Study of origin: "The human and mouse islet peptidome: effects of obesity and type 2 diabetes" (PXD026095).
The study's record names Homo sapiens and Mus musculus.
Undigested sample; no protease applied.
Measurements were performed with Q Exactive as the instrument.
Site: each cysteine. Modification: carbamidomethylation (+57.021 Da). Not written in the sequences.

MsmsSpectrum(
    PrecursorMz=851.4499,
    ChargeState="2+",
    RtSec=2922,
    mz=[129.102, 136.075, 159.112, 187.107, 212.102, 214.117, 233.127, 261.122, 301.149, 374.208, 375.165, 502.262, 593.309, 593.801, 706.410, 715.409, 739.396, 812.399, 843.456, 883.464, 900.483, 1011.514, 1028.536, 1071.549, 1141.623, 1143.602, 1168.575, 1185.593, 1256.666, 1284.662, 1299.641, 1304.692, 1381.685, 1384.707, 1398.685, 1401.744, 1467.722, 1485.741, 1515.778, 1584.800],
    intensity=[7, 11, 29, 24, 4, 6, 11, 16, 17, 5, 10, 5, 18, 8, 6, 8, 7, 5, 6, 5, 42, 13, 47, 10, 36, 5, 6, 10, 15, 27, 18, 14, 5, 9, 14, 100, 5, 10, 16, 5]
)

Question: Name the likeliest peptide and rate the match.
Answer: SVNPYLQGQRLDNVV
Est. probability: 99%

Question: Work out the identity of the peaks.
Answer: y_12 (1401.744); y_9 (1028.536); y_8 (900.483); y_10 (1141.623); a_2 (159.112); b_2 (187.107); b_3 (301.149); y_13 (1515.778); internal-PY (261.122); b_11 (1256.666); y_11 (1304.692); y_9-NH3 (1011.514); internal-PY-CO (233.127); immonium Y (136.075); internal-NPY (375.165); b_13 (1485.741); y_12-NH3 (1384.707); y_6 (715.409); y_7 (843.456); internal-VN (214.117); internal-PYLQ (502.262); internal-PYL (374.208); b_10 (1143.602); y_8-NH3 (883.464); b_13-H2O (1467.722); b_14 (1584.800); internal-NP (212.102)

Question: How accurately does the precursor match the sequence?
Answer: The m/z calculates to 851.4496, so the error is +0.4 ppm.

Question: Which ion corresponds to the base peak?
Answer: The ion y_12 accounts for m/z 1401.744: the last 12 residues (PYLQGQRLDNVV), charge 1+.